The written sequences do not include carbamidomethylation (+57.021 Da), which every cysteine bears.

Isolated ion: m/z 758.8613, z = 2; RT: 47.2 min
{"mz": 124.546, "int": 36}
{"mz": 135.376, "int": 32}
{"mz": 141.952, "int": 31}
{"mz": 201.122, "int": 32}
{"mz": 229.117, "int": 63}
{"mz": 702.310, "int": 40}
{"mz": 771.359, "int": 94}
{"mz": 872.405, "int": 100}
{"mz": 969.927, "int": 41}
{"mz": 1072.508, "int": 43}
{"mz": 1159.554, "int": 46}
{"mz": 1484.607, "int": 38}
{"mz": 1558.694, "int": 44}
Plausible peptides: {"IDESSLTGESDHVK": 0.90}
Molecular formula: C62H101N17O27 | Mass error: +1.8 ppm | Share of listed intensity explained: 65% | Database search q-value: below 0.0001 | Precursor neutral mass: 1515.708 Da | Stretches of unproven order: S5-L6, G8-K14
Assignments: {"y(7)": 771.36, "y(8)": 872.41, "y(10)": 1072.51, "y(11)": 1159.55, "y(13)++": 702.31, "b(2)": 229.12, "a(2)": 201.12}

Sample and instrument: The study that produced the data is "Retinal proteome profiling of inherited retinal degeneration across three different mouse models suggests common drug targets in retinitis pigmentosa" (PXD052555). Biological source: Mus musculus. Experimental condition: material: retina; genotype: Pde6b rd10 homozygous; health: retinitis pigmentosa model; time: postnatal day 38; setting: dark rearing to postnatal day 28, then cyclic light rearing for 9 days; sex: female. Proteins were cut into peptides with trypsin. Which instrument and fragmentation? Q Exactive and HCD.